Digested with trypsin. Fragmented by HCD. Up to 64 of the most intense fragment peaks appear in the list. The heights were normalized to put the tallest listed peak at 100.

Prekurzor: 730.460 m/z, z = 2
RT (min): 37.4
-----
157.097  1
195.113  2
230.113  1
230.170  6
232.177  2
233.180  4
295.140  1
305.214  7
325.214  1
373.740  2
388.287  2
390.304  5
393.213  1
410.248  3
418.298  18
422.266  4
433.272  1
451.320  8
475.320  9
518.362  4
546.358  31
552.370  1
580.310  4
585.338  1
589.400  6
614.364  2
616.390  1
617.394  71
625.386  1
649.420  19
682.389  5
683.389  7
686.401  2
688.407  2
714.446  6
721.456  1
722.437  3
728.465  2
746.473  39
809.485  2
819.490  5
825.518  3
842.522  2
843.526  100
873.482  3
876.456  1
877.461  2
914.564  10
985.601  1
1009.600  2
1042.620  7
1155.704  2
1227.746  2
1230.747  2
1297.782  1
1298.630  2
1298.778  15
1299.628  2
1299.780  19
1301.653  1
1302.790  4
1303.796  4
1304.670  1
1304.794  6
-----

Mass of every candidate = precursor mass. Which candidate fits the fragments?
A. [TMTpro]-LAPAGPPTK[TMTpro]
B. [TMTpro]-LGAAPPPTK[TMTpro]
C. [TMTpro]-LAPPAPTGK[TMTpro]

Option B.

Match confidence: 0.99
Assignments:
* 195.113 = int PP
* 305.214 = intact tag
* 373.740 = y4(2+)
* 390.304 = a1
* 393.213 = int PPPT
* 418.298 = b1
* 422.266 = y5(2+)
* 451.320 = y1
* 475.320 = b2
* 518.362 = a3
* 546.358 = b3
* 552.370 = y2
* 589.400 = a4
* 617.394 = b4
* 649.420 = y3
* 714.446 = b5
* 721.456 = parent-H2O(2+)
* 728.465 = y4-H2O
* 746.473 = y4
* 825.518 = y5-H2O
* 843.526 = y5
* 914.564 = y6
* 985.601 = y7
* 1009.600 = b8
* 1042.620 = y8